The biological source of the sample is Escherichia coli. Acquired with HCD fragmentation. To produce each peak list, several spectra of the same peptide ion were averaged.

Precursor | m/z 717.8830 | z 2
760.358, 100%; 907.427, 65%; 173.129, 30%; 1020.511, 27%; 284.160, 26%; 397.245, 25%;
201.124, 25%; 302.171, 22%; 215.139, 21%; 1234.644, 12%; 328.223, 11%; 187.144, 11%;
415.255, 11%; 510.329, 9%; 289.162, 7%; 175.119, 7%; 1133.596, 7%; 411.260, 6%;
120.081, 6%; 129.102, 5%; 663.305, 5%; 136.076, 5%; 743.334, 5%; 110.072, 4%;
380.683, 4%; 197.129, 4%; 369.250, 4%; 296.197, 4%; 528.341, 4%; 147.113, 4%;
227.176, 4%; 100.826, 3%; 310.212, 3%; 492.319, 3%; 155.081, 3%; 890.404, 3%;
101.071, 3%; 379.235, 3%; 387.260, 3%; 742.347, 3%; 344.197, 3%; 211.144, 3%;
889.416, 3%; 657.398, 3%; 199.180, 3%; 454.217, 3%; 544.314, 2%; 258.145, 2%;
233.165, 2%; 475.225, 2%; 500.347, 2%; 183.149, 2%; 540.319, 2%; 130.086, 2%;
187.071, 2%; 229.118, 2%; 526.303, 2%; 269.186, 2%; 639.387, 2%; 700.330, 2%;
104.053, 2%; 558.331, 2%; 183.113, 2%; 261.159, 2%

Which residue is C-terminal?
It is arginine (R).

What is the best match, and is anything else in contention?
TVTLLFPSTGENR
Probability: 99%

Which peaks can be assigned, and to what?
760.358 = y7+; 907.427 = y8+; 173.129 = a2+; 1020.511 = y9+; 284.160 = b3-H2O+; 397.245 = b4-H2O+; 201.124 = b2+; 302.171 = b3+; 215.139 = internal TL; 1234.644 = y11+; 328.223 = internal TLL; 187.144 = internal TL-CO; 415.255 = b4+; 510.329 = b5-H2O+; 289.162 = y2+; 175.119 = y1+; 1133.596 = y10+; 120.081 = imm F; 663.305 = y6+; 743.334 = y7-NH3+; 380.683 = y7++; 197.129 = internal TL-H2O; 528.341 = b5+; 227.176 = internal LL; 310.212 = internal TLL-H2O; 890.404 = y8-NH3+; 387.260 = a4+; 742.347 = y7-H2O+; 889.416 = y8-H2O+; 657.398 = b6-H2O+; 199.180 = internal LL-CO; 454.217 = y8++; 233.165 = internal LF-CO; 475.225 = y4+; 500.347 = a5+; 187.071 = internal GE; 183.113 = b2-H2O+; 261.159 = internal LF

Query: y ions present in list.
y1, y2, y4, y6, y7, y8, y9, y10 and y11.

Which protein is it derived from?
RNA polymerase-associated protein RapA (rapA, P60240), residues 29 to 41.

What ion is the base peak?
Assignment for m/z 760.358: y7+, i.e. the last 7 residues (PSTGENR), charge 1+.